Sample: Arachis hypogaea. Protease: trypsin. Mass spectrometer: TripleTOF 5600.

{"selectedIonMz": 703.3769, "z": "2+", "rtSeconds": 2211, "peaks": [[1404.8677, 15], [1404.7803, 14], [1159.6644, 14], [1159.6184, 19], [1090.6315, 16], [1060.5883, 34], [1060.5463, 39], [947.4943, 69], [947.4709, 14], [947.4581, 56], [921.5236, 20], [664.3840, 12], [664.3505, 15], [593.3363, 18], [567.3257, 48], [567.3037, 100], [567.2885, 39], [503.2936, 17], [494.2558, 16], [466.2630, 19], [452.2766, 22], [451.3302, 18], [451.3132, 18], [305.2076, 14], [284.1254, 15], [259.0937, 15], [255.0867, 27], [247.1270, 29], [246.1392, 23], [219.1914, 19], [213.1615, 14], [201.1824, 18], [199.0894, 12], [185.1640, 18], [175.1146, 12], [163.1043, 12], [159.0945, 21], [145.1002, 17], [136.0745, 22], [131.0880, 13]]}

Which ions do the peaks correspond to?
m/z 247.1270: y2 +LD
m/z 452.2766: b1 +[iTRAQ8plex]-F
m/z 567.3037: b2 +D
m/z 664.3505: b3 +P
m/z 947.4709: b6 +PEG
m/z 1060.5463: b7 +I
m/z 1159.6184: b8 +V
m/z 494.2558: internal PPEGI
m/z 305.2076: intact tag

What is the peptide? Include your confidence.
[iTRAQ8plex]-FDPPEGIVLD
Reliability: very high, 99%

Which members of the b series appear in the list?
b1, b2, b3, b6, b7 and b8.

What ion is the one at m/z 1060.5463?
The ion b7 gives the peak at m/z 1060.5463; it corresponds to the first 7 residues (FDPPEGI), charge 1+.

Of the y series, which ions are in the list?
y2.